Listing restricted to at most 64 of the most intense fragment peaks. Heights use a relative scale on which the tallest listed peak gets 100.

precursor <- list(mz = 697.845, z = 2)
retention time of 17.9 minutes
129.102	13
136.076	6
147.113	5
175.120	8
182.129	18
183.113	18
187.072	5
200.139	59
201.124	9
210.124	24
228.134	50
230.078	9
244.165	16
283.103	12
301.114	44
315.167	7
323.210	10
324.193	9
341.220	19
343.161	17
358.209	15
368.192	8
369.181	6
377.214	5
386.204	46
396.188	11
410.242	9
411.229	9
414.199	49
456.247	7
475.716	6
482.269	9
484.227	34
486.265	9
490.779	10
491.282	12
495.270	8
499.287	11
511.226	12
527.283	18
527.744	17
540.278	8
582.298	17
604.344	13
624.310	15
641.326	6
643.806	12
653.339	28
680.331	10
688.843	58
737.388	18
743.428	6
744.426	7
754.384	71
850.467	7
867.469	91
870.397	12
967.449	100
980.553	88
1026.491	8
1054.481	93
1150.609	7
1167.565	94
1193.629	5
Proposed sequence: QVISPDNTYTTR, fairly high, 90%
Mods: none
Share of listed intensity explained: 46%
Neutral mass: 1393.675 Da
Stretches of unproven order: Q1-V2, D6-N7
Fragment annotation:
129.102	13 <?>
136.076	6 <immonium Y>
147.113	5 <?>
175.120	8 <y1>
182.129	18 <?>
183.113	18 <int. IS-H2O>
187.072	5 <?>
200.139	59 <a2>
201.124	9 <int. IS>
210.124	24 <b2-H2O>
228.134	50 <b2>
230.078	9 <int. DN>
244.165	16 <?>
283.103	12 <?>
301.114	44 <?>
315.167	7 <?>
323.210	10 <b3-H2O>
324.193	9 <b3-NH3>
341.220	19 <b3>
343.161	17 <?>
358.209	15 <?>
368.192	8 <?>
369.181	6 <y6-H2O^2>
377.214	5 <y3>
386.204	46 <?>
396.188	11 <?>
410.242	9 <b4-H2O>
411.229	9 <?>
414.199	49 <?>
456.247	7 <?>
475.716	6 <y8-NH3^2>
482.269	9 <?>
484.227	34 <y8^2>
486.265	9 <?>
490.779	10 <?>
491.282	12 <?>
495.270	8 <?>
499.287	11 <?>
511.226	12 <?>
527.283	18 <?>
527.744	17 <y9^2>
540.278	8 <y4>
582.298	17 <?>
604.344	13 <?>
624.310	15 <?>
641.326	6 <y5>
643.806	12 <?>
653.339	28 <?>
680.331	10 <?>
688.843	58 <precursor-H2O^2>
737.388	18 <?>
743.428	6 <?>
744.426	7 <?>
754.384	71 <?>
850.467	7 <?>
867.469	91 <?>
870.397	12 <y7>
967.449	100 <y8>
980.553	88 <?>
1026.491	8 <?>
1054.481	93 <y9>
1150.609	7 <?>
1167.565	94 <y10>
1193.629	5 <?>

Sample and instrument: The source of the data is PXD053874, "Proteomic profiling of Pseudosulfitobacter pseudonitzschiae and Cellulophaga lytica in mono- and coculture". The study's record names Cellulophaga lytica and Pseudosulfitobacter pseudonitzschiae. Recorded for this sample: material: cells from agar colonies; medium: RMAR agar (1.2% agar). The peptides result from digestion with trypsin. Acquisition details: instrument Orbitrap Exploris 480, fragmentation HCD.